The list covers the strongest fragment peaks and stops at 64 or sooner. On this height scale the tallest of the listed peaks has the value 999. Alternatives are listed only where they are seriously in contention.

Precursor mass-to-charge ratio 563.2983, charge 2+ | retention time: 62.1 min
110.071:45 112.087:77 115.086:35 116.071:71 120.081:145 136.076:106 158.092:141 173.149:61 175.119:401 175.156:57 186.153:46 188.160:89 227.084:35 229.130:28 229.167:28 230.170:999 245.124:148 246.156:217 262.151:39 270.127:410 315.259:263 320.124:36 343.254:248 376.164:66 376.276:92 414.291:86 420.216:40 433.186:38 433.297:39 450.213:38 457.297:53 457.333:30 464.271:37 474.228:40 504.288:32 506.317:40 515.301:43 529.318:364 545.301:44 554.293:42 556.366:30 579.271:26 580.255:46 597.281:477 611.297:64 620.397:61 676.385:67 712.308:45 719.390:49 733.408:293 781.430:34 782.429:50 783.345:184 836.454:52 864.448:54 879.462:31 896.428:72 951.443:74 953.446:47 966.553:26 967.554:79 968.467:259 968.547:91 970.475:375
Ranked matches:
  (tmt)-IADFGMSR [firm]
Precursor mass error: -2.7 ppm
Matched intensity: 59%
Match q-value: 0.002
Neutral mass: 1124.582 Da
Order not shown by the fragments: none
Ion assignments: immonium R-17 = 112.087; immonium F = 120.081; y1-17 = 158.092; y1 = 175.119; tag ion = 230.170; y2-17 = 245.124; y2 = 262.151; a1 = 315.259; int. DFG = 320.124; b1 = 343.254; y3-17 = 376.164; b2 = 414.291; y4-17 = 433.186; y4 = 450.213; b3 = 529.318; p-18^2 = 554.293; y5-18 = 579.271; y5-17 = 580.255; y5 = 597.281; b4 = 676.385; y6 = 712.308; b5 = 733.408; y7 = 783.345; a6 = 836.454; b6 = 864.448

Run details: In terms of species, the sample is from Homo sapiens. The sample: strain: SK-N-SH; material: cells; extract: streptavidin enrichment of probe-labelled proteins, tryptic peptides; fraction: fraction 4. For digestion, trypsin was used. Data were collected with HCD fragmentation on Orbitrap Fusion.